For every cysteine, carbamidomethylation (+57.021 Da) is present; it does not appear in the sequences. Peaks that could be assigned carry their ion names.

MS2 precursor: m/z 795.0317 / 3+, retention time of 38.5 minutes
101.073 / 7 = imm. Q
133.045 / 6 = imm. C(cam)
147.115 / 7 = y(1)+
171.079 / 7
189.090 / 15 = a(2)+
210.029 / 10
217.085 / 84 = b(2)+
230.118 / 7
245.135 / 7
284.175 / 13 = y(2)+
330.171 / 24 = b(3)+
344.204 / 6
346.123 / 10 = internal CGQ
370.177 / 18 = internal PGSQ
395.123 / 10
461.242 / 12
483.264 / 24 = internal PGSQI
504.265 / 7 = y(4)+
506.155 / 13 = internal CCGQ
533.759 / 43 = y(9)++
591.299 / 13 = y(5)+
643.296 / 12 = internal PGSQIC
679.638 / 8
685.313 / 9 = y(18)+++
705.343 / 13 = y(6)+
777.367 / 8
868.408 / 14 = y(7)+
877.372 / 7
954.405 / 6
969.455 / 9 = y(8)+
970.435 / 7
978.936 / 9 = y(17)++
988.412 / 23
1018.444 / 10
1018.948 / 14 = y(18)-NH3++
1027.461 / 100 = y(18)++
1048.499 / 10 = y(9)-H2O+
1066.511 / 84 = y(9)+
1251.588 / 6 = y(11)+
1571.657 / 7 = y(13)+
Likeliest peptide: TDLPGSQICCGQPTYNSGYHK (confident, 99%)
Modifications: only the fixed ones
Formula: C100H151N29O35S2
Theoretical neutral mass: 2382.0369 Da
Error: +15.3 ppm
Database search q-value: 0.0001

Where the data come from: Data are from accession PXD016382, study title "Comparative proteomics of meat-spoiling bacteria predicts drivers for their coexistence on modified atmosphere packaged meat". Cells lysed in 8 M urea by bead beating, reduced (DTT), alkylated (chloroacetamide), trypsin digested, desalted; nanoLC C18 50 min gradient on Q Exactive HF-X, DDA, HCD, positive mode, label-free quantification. The digestion used trypsin. MS2 spectra: HCD, acquired on Q Exactive HF-X.